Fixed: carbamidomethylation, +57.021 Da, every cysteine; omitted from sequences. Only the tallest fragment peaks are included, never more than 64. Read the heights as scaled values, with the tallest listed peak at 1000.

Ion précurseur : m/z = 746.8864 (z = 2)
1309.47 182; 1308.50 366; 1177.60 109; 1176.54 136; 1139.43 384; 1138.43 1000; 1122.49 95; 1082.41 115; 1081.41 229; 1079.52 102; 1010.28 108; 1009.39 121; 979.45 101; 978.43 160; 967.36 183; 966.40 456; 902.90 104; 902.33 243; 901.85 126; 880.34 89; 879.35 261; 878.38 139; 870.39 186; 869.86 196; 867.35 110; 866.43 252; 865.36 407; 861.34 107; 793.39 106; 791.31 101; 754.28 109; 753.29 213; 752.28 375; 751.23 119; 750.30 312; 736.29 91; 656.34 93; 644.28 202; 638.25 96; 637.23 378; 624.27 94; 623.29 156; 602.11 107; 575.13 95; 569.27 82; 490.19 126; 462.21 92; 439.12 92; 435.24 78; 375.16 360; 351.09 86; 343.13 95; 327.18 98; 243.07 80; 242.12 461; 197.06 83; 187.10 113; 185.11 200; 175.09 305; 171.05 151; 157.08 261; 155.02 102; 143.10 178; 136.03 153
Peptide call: ALGLGDSEIFDSLR - 0.99
PTMs: none; Monoisotopic mass: 1491.7569 Da; Precursor error: +0.9 ppm; Bonds covered: 11 of 13; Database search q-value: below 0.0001; Protein's organism: Trichodesmium erythraeum; Neutral mass: 1491.758 Da; Order not shown by the fragments: A1-L2, S12-L13
Peaks accounted for:
1309.47 182 y12 isotope; 1308.50 366 y12; 1177.60 109 unknown; 1176.54 136 unknown; 1139.43 384 y10 isotope; 1138.43 1000 y10; 1122.49 95 unknown; 1082.41 115 y9 isotope; 1081.41 229 y9; 1079.52 102 unknown; 1010.28 108 unknown; 1009.39 121 unknown; 979.45 101 unknown; 978.43 160 unknown; 967.36 183 y8 isotope; 966.40 456 y8; 902.90 104 unknown; 902.33 243 unknown; 901.85 126 unknown; 880.34 89 y7 isotope; 879.35 261 y7; 878.38 139 unknown; 870.39 186 unknown; 869.86 196 unknown; 867.35 110 unknown; 866.43 252 unknown; 865.36 407 unknown; 861.34 107 y7-H2O; 793.39 106 unknown; 791.31 101 unknown; 754.28 109 unknown; 753.29 213 unknown; 752.28 375 unknown; 751.23 119 y6 isotope; 750.30 312 y6; 736.29 91 unknown; 656.34 93 unknown; 644.28 202 unknown; 638.25 96 y5 isotope; 637.23 378 y5; 624.27 94 unknown; 623.29 156 unknown; 602.11 107 unknown; 575.13 95 unknown; 569.27 82 unknown; 490.19 126 y4; 462.21 92 unknown; 439.12 92 unknown; 435.24 78 unknown; 375.16 360 y3; 351.09 86 unknown; 343.13 95 unknown; 327.18 98 a4; 243.07 80 unknown; 242.12 461 b3; 197.06 83 unknown; 187.10 113 unknown; 185.11 200 b2; 175.09 305 y1; 171.05 151 unknown; 157.08 261 a2; 155.02 102 unknown; 143.10 178 unknown; 136.03 153 unknown

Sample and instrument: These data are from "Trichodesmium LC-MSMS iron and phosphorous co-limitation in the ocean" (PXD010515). This one is from Trichodesmium erythraeum IMS101. Protein digestion was performed with trypsin. Recorded on Orbitrap Fusion. Fragment tolerance: 0.5 m/z.